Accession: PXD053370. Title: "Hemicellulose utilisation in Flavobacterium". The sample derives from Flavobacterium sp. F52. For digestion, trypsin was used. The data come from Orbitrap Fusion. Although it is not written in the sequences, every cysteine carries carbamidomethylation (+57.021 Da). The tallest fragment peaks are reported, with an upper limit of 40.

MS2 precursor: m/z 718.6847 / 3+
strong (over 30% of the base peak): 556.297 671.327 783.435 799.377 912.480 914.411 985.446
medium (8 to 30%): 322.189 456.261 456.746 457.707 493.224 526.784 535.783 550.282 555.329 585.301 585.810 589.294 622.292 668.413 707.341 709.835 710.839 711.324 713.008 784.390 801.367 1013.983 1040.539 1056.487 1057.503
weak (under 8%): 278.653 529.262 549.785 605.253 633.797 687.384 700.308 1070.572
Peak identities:
- 278.653: y4++
- 322.189: y2
- 456.261: b4
- 456.746: b8++
- 457.707: y7++
- 493.224: y8++
- 549.785: b9++
- 550.282: b9++ 13C
- 555.329: b5
- 556.297: y4
- 585.301: b10++
- 668.413: b6
- 671.327: y5
- 713.008: prec-NH3+++
- 783.435: b7
- 799.377: y6
- 912.480: b8
- 914.411: y7
- 985.446: y8
- 1056.487: y9
Rank 1: KPVMVLDEWAADQDPHFR (0.99)
Modified residues: none
Chemical formula: C97H144N26O28S
Calculated monoisotopic mass: 2153.0364 Da
Mass error: -1.9 ppm
Matched intensity: 71%
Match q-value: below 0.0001
Observed mass: 2153.032 Da